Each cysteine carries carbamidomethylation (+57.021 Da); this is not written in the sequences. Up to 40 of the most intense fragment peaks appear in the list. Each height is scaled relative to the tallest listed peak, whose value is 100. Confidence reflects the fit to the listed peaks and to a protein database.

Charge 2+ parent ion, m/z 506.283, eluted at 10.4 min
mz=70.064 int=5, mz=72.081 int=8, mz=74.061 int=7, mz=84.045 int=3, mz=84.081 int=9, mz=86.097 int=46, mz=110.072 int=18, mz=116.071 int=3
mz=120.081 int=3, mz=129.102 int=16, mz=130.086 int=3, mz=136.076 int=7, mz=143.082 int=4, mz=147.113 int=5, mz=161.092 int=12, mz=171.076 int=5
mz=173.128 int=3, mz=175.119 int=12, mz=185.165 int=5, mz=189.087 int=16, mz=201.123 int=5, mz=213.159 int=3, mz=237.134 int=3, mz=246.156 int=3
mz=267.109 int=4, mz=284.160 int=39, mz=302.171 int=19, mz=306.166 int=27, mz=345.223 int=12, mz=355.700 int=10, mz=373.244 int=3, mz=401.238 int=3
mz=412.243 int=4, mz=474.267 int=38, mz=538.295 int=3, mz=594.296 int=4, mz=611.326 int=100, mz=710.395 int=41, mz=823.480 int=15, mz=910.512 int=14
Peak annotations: {"y5+": 611.326, "imm(L/I)": 86.097, "y6+": 710.395, "b3-H2O+": 284.160, "y4+": 474.267, "y5++": 306.166, "b3+": 302.171, "imm(H)": 110.072, "b2+": 189.087, "y7+": 823.480, "y8+": 910.512, "y3+": 345.223, "y1+": 175.119, "a2+": 161.092, "y6++": 355.700, "imm(V)": 72.081, "a1+": 74.061, "int LV-CO": 185.165, "int SL": 201.123, "b2-H2O+": 171.076, "int HE": 267.109, "y7++": 412.243, "y5-NH3+": 594.296, "b5+": 538.295, "imm(E-H2O)": 84.045, "b4+": 401.238, "int VH": 237.134, "a4+": 373.244, "y2+": 246.156, "int LV": 213.159, "int SL-CO": 173.128}
Matches:
#1 TSLVHEVAR	99%
Mods: none
Calculated mass: 1010.5509 Da
Matched intensity: 90%
Backbone bonds with an ion: 8 of 8
Taxon: Sordaria macrospora
Order not fixed by the main ion series: none

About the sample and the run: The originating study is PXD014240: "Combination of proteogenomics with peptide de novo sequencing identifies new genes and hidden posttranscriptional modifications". The sample was taken from Sordaria macrospora. The sample: strain: R19027 (wild type); genotype: wild type; genome: PRJNA391581; material: mycelium; time: 7 days; medium: BMM liquid medium; method: trypsin digestion, pH 8. Proteolysis was carried out with trypsin.